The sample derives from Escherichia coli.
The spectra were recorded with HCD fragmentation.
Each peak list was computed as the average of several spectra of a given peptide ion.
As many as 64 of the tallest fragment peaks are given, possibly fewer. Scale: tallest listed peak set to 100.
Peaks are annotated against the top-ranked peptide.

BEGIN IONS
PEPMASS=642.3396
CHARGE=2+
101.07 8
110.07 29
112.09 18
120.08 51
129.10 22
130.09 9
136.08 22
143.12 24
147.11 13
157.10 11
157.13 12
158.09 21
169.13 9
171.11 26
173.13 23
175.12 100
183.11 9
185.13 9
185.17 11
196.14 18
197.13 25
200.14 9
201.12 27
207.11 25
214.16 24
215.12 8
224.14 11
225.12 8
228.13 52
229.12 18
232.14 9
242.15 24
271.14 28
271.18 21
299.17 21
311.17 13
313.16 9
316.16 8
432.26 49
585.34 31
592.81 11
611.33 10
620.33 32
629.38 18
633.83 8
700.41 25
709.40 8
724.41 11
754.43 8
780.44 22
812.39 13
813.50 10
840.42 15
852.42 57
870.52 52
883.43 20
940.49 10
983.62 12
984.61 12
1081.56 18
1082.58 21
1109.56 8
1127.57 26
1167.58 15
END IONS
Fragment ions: {"imm R-NH3": 112.09, "imm F": 120.08, "a2": 129.10, "b2": 157.10, "y1-NH3": 158.09, "y1": 175.12, "y2-NH3": 215.12, "y2": 232.14, "b3": 271.14, "internal-NLA": 299.17, "y4": 432.26, "y11++": 592.81, "prec-NH3++": 633.83, "y7-NH3": 812.39, "b8": 852.42, "y8-NH3": 883.43, "a11": 1081.56, "a11 M+1": 1082.58, "b11": 1109.56, "y11-NH3": 1167.58}
Top hit: VGNLAFLDVTGR, carrying a sodium ion in place of a proton (+21.982 Da) at an undetermined site, confident